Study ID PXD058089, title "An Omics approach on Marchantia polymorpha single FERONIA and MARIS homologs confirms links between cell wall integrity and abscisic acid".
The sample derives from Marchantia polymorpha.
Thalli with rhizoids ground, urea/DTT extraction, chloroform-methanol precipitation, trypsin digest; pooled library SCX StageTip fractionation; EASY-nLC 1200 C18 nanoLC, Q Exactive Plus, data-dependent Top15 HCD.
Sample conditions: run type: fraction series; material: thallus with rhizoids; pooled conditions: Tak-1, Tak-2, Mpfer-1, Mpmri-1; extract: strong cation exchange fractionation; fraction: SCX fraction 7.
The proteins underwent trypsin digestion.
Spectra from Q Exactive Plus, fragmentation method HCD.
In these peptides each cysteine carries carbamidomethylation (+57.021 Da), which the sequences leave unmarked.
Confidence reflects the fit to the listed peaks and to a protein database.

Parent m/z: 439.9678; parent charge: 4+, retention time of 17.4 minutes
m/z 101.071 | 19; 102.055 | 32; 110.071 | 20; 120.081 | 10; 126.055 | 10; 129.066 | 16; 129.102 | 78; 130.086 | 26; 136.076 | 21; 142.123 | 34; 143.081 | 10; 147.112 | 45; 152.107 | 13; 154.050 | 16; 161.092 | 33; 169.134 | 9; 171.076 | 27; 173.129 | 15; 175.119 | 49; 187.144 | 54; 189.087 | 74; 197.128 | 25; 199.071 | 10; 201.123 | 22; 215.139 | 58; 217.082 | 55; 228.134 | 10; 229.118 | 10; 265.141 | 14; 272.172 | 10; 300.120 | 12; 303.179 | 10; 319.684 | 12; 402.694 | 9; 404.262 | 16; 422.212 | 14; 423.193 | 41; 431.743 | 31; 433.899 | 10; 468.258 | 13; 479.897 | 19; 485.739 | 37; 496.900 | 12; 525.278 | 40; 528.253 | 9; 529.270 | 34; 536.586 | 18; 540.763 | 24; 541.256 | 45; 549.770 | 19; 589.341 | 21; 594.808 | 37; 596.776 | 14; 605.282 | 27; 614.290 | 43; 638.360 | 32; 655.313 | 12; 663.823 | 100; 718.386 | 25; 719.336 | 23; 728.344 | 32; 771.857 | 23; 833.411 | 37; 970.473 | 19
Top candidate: LTSEVEQHDEGQTKR (0.99)
Mods: none; Calculated monoisotopic mass: 1755.8388 Da; Share of listed intensity explained: 59%; Organism: Marchantia polymorpha; Precursor neutral mass: 1755.842 Da; Residues the ladder does not order: L1-T2, G11-Q12, T13-K14
Identified fragments: 663.823 -> y11^2+, 189.087 -> int TS, 215.139 -> b2, 217.082 -> int SE, 187.144 -> a2, 175.119 -> y1, 541.256 -> y9-17^2+, 614.290 -> y10^2+, 833.411 -> y7, 485.739 -> y8^2+, 161.092 -> int TS-28, 102.055 -> imm. E, 728.344 -> y12^2+, 171.076 -> int TS-18, 605.282 -> y10-18^2+, 197.128 -> b2-18, 718.386 -> y6, 540.763 -> y9-18^2+, 719.336 -> y12-18^2+, 771.857 -> y13^2+, 201.123 -> int EV-28, 589.341 -> y5, 110.071 -> imm. H, 101.071 -> imm. Q, 549.770 -> y9^2+, 970.473 -> y8, 404.262 -> y3, 655.313 -> y11-17^2+, 199.071 -> int SE-18, 229.118 -> int EV, 528.253 -> b14^3+